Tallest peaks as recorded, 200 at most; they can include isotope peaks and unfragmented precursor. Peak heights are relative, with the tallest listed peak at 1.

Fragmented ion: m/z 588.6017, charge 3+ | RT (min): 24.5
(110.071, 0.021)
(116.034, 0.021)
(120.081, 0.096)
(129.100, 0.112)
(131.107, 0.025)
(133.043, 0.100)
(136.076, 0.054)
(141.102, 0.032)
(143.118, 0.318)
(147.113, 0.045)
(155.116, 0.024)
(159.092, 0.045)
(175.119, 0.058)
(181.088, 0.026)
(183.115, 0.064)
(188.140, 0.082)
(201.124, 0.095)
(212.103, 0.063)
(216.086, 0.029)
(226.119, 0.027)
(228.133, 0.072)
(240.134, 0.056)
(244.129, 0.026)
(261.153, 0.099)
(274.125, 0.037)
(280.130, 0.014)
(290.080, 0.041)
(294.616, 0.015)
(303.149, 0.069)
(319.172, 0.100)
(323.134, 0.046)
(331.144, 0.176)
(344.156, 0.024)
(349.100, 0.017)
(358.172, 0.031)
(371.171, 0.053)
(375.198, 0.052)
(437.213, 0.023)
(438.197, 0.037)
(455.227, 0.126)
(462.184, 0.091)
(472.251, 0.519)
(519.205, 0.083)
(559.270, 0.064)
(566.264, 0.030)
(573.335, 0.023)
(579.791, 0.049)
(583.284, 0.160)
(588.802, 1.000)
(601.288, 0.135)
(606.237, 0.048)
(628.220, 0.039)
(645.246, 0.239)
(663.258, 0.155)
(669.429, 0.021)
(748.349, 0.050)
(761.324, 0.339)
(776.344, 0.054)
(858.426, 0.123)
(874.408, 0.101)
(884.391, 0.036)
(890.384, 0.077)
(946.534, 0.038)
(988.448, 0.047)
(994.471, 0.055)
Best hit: (cam)-LC(cam)MGSGLNLC(cam)EPNNK
Posterior probability: 75%
Precursor neutral mass: 1762.783 Da
Peak assignments:
133.043,imm C(cam)
143.118,a1
147.113,y1
212.103,internal-PN
228.133,internal-LN
244.129,y2-NH3
261.153,y2
290.080,internal-C(cam)E
303.149,a2
331.144,b2
349.100,internal-C(cam)MG
358.172,y3-NH3
375.198,y3
455.227,y4-NH3
462.184,b3
472.251,y4
519.205,b4
583.284,y5-H2O
601.288,y5
606.237,b5
645.246,b6-H2O
663.258,b6
748.349,a7
761.324,y6
776.344,b7
874.408,y7
890.384,b8
988.448,y8

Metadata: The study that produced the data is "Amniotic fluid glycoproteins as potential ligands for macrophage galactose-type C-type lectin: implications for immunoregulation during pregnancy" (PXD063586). Sample origin: Homo sapiens. Sample details: material: amniotic fluid. Proteolytic enzyme: trypsin. MS/MS acquired on Orbitrap Exploris 480.